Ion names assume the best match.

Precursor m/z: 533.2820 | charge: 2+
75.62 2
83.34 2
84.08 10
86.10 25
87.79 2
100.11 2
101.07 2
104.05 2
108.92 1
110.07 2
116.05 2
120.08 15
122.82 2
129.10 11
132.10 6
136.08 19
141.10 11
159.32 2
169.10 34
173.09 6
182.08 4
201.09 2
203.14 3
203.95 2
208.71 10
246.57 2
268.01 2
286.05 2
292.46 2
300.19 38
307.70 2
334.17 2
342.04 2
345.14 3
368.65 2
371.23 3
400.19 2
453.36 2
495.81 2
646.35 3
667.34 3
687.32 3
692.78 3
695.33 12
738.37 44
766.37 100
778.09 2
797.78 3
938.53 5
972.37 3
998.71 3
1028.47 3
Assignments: y1 = 132.10, y2 = 203.14, y3 = 300.19, y4 = 371.23, b5 = 695.33, b6 = 766.37, a5 = 667.34, a6 = 738.37, int AP-CO = 141.10, int AP = 169.10, imm. L/I = 86.10, imm. M = 104.05, imm. F = 120.08, imm. Y = 136.08
Interpretation: RYMPFAPAI [95%]
Chemical formula: C51H76N12O11S | Theoretical neutral mass: 1064.5477 Da | Intensity explained: 74% | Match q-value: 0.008 | Source protein: Ubiquitin-like modifier-activating enzyme 7 (UBA7, P41226)

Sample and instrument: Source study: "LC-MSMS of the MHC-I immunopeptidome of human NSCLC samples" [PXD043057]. Sample origin: Homo sapiens. Sample conditions: material: lung tumor tissue; clinical group: non-small cell lung carcinoma; extract: MHC class I immunoprecipitation (W6/32), eluted peptides. A protease was not used on the sample before the peptides were measured. Source instrument: orbitrap.